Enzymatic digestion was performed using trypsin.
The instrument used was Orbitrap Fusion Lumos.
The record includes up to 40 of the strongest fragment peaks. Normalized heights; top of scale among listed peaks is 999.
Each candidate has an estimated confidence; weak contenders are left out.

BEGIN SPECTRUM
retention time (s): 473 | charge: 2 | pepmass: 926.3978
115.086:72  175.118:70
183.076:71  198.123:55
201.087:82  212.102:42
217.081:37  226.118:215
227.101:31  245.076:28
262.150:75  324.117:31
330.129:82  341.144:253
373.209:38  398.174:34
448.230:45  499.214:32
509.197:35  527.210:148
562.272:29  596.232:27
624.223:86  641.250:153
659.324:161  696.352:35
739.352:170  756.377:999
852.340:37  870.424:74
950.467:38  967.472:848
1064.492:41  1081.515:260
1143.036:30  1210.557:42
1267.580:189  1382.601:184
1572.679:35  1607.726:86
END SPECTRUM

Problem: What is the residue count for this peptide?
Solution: Number of residues: 16.

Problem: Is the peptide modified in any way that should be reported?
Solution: None.

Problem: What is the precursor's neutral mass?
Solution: It is 1850.781 Da, since (m/z − 1.00728) × 2 gives that value.

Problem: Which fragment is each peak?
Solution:
- y1+, 175.118
- internal-PQ-CO, 198.123
- internal-NP, 212.102
- a2+, 217.081
- internal-PQ, 226.118
- internal-EP, 227.101
- b2+, 245.076
- y2+, 262.150
- b3-H2O+, 324.117
- internal-PQD, 341.144
- y3+, 448.230
- internal-PQDGE, 527.210
- y4+, 562.272
- b6-H2O+, 624.223
- internal-PQDGEN, 641.250
- y5+, 659.324
- y6-NH3+, 739.352
- y6+, 756.377
- y7+, 870.424
- y8+, 967.472
- y9-NH3+, 1064.492
- y9+, 1081.515
- y10+, 1210.557
- y11+, 1267.580
- y12+, 1382.601
- y14+, 1607.726

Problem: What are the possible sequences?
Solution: DEPQDGENPNPPNWSR
Confidence: near certain

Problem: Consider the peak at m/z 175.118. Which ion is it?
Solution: The ion y1+ gives the peak at m/z 175.118; it corresponds to the last residue (R), charge 1+.

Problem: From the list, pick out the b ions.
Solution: b2.

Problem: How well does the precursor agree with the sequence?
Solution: The m/z should be 926.3983 in theory, so the error is -0.5 ppm.